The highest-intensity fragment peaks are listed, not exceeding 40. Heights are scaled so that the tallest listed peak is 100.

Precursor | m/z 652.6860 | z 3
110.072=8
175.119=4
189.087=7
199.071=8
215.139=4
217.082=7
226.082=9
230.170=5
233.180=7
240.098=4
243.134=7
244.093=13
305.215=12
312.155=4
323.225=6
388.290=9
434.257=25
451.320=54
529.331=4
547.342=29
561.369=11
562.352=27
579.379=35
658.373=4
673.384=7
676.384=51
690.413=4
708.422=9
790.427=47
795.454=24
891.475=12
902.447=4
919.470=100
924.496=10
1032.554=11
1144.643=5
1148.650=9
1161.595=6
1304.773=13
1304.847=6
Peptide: (tmtpro)-ELENELESEQK(tmtpro) 99%
Calculated monoisotopic mass: 1955.0344 Da | Explained intensity: 86% | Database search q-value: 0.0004
Ion assignments:
189.09 internal-ES-CO
199.07 internal-ES-H2O
215.14 internal-LE-CO
217.08 internal-ES
226.08 internal-EN-H2O
243.13 internal-LE
244.09 internal-EN
305.22 intact tag
434.26 b1
451.32 y1
529.33 b2-H2O
547.34 b2
561.37 y2-H2O
562.35 y2-NH3
579.38 y2
658.37 b3-H2O
676.38 b3
690.41 y3-H2O
708.42 y3
790.43 b4
795.45 y4
891.48 a5
902.45 b5-NH3
919.47 b5
924.50 y5
1032.55 b6
1161.60 b7

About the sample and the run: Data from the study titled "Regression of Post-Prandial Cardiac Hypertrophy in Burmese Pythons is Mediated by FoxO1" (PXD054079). Taxon: Python bivittatus. Sample conditions: material: heart ventricle tissue; mixed: pooled feeding timepoints (TMT multiplex). Protease for the digest: trypsin. Analysis was carried out on Q Exactive HF-X. The software merged each recognised isotope cluster into one peak at charge 1.